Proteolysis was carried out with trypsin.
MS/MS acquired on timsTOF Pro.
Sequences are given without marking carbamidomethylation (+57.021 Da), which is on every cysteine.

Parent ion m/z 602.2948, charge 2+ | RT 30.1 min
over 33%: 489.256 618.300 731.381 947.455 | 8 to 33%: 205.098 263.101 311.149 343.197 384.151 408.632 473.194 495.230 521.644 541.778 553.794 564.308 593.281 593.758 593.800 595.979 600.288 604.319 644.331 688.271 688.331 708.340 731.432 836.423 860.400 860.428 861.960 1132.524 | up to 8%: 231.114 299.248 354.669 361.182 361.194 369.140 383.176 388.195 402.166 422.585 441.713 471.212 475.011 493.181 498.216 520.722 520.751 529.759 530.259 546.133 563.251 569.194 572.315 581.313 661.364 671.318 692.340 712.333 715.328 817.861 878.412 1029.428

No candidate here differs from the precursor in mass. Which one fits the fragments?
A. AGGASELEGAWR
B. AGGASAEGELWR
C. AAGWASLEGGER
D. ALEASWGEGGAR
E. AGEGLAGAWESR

AGGASELEGAWR (A).

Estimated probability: 90%
Peaks accounted for:
ion	m/z
y(2)+	361.194
b(6)+	473.194
y(4)+	489.256
y(10)-NH3++	529.759
y(10)-NH3++ 13C	530.259
precursor-H2O++	593.281
y(5)-H2O+	600.288
y(5)+	618.300
b(8)+	715.328
y(6)+	731.381
y(7)+	860.428
y(8)+	947.455
y(11)+	1132.524